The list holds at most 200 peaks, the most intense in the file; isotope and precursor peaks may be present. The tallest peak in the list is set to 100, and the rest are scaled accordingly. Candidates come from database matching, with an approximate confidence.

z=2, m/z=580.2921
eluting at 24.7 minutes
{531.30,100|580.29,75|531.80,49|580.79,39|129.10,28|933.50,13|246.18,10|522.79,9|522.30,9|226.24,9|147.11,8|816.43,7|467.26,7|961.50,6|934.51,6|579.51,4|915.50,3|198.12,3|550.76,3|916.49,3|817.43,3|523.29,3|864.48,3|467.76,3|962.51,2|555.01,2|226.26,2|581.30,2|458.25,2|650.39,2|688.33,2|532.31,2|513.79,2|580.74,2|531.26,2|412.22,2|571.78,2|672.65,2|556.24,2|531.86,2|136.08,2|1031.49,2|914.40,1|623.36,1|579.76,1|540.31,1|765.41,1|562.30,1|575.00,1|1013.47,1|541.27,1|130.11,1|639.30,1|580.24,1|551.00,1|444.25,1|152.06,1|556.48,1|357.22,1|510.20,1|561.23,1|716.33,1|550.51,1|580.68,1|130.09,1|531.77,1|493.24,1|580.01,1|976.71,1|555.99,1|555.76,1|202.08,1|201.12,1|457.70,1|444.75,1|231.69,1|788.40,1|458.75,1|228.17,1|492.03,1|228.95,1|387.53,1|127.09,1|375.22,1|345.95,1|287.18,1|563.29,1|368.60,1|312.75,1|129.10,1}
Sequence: KS[Phospho]VDKFEVK [high]
Modifications: phosphorylation on S2
Chemical formula: C49H83N12O18P
Theoretical neutral mass: 1158.5686 Da
Bond coverage: 8 of 8
Order taken from the database: none
Assigned peaks: 129.10 y1-H2O, 130.09 y1-NH3, 130.11 y1-H2O 13C, 147.11 y1, 198.12 b2-H3PO4, 228.17 y2-H2O, 246.18 y2, 357.22 y3-H2O, 375.22 y3, 412.22 b4-H3PO4, 457.70 b7(2+), 458.25 b8-H3PO4(2+), 458.75 b8-H3PO4(2+) 13C, 467.26 y8-H3PO4(2+), 467.76 y8-H3PO4(2+) 13C, 510.20 b4, 522.30 y4, 531.30 precursor-H3PO4(2+), 531.80 precursor-H3PO4(2+) 13C, 532.31 precursor-H3PO4(2+) 13C2, 540.31 b5-H3PO4, 571.78 precursor-NH3(2+), 580.29 precursor(2+), 580.79 precursor(2+) 13C, 581.30 precursor(2+) 13C2, 650.39 y5, 765.41 y6, 816.43 b7-H3PO4, 817.43 b7-H3PO4 13C, 864.48 y7, 914.40 b7, 915.50 b8-H3PO4, 916.49 b8-H3PO4 13C, 933.50 y8-H3PO4, 934.51 y8-H3PO4 13C, 1013.47 b8, 1031.49 y8

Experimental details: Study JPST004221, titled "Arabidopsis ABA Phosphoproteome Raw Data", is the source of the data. Species of origin: Arabidopsis thaliana. The sample: strain: Col-0; genotype: wild type; material: shoot; treatment: abscisic acid (ABA); dose: 50 µM; time: 90 min; extract: phosphopeptide enrichment (HAMMOC). Proteins were proteolysed with trypsin. MS instrument: Q Exactive | fragmentation: HCD.